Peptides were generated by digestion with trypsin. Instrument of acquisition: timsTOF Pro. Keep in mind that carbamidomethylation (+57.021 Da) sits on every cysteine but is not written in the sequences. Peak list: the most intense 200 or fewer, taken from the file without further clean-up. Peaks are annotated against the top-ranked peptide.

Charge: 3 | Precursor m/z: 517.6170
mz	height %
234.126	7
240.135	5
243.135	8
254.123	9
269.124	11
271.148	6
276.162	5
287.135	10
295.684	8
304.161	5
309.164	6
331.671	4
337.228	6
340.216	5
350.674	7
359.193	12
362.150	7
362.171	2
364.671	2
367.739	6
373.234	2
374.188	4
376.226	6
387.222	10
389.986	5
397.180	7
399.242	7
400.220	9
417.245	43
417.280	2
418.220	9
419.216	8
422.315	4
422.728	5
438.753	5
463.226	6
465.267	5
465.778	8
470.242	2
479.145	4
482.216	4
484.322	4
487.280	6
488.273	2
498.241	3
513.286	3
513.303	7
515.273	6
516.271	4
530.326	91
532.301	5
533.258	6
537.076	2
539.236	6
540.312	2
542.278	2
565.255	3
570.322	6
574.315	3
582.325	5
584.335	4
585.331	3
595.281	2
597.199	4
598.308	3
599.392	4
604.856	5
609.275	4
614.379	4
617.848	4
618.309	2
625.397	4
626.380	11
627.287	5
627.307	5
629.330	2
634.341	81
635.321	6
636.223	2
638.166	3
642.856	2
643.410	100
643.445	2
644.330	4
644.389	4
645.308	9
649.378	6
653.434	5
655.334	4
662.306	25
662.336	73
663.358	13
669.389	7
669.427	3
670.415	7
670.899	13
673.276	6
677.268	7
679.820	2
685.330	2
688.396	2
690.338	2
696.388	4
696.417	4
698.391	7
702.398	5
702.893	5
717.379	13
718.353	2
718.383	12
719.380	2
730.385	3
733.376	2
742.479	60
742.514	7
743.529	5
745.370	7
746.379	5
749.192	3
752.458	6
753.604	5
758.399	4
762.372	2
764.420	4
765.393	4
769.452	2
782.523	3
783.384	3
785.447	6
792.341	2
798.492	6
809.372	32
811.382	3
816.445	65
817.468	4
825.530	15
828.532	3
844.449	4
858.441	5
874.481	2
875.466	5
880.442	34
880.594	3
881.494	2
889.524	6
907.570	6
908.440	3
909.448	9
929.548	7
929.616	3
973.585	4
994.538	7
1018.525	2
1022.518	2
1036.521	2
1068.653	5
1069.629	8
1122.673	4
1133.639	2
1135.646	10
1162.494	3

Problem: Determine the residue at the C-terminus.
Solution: R = arginine.

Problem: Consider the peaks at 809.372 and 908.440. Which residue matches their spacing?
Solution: The peaks are 99.068 apart, matching valine (V) with residue mass 99.068.

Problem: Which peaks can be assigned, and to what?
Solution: 234.126 (a2) | 243.135 (int(IE)) | 271.148 (int(NR)) | 287.135 (y2-NH3) | 304.161 (y2) | 331.671 (b5++) | 399.242 (y3-H2O) | 400.220 (y3-NH3) | 417.245 (y3) | 418.220 (b3) | 498.241 (b4-NH3) | 513.303 (y4-NH3) | 515.273 (b4) | 516.271 (b4 iso1) | 530.326 (y4) | 625.397 (y5-H2O) | 626.380 (y5-NH3) | 634.341 (a5) | 643.410 (y5) | 644.330 (b5-H2O) | 645.308 (b5-NH3) | 662.336 (b5) | 702.398 (y11++) | 702.893 (y11++ iso1) | 742.479 (y6) | 745.370 (b6-CH4SO) | 746.379 (b6-CH4SO iso1) | 792.341 (b6-NH3) | 809.372 (b6) | 844.449 (b7-CH4SO) | 880.442 (a7) | 889.524 (y7) | 908.440 (b7) | 1133.639 (y9)

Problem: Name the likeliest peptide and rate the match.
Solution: FNRPFM[Oxidation]VLIIER - 99%